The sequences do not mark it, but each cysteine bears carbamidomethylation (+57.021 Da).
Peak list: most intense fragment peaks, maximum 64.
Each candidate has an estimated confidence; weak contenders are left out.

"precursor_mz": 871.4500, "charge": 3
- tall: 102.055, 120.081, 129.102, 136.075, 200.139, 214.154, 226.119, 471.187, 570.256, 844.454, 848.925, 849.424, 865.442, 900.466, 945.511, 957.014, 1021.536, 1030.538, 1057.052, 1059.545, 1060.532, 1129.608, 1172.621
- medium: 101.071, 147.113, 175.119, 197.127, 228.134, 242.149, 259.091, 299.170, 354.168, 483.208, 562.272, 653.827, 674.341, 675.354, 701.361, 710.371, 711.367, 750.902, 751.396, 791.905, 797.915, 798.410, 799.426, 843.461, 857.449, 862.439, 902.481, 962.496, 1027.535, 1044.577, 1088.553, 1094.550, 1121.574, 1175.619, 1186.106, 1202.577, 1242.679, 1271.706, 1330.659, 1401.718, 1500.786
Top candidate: QLEEAEIDAIVAEIEAEKAAAEAAK
P(correct): 0.90
Chemical formula: C112H186N28O43; Calculated monoisotopic mass: 2611.3229 Da; Share of listed intensity explained: 36%; Backbone bonds with an ion: 10 of 24; Stretches of unproven order: Q1-L2, D8-I10, A12-I14, E15-A24
Matched peaks: a1 at 101.071, imm E at 102.055, y1-H2O at 129.102, y1 at 147.113, y2-H2O at 200.139, a2 at 214.154, b2 at 242.149, b3-NH3 at 354.168, b4-NH3 at 483.208, y14^2 at 701.361, y15^2 at 750.902, p-H2O^3 at 865.442, y18^2 at 900.466, y19^2 at 957.014, y20^2 at 1021.536, y21^2 at 1057.052, y11 at 1088.553, y22^2 at 1121.574, y23^2 at 1186.106, y14 at 1401.718, y15 at 1500.786

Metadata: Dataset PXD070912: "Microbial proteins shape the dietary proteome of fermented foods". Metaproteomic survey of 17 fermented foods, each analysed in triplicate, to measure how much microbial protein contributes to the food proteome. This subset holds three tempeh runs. Sample details: material: tempeh; extract: SDS lysate, S-Trap tryptic peptides. Cleavage enzyme: trypsin. Acquisition: HCD on Orbitrap Exploris 480.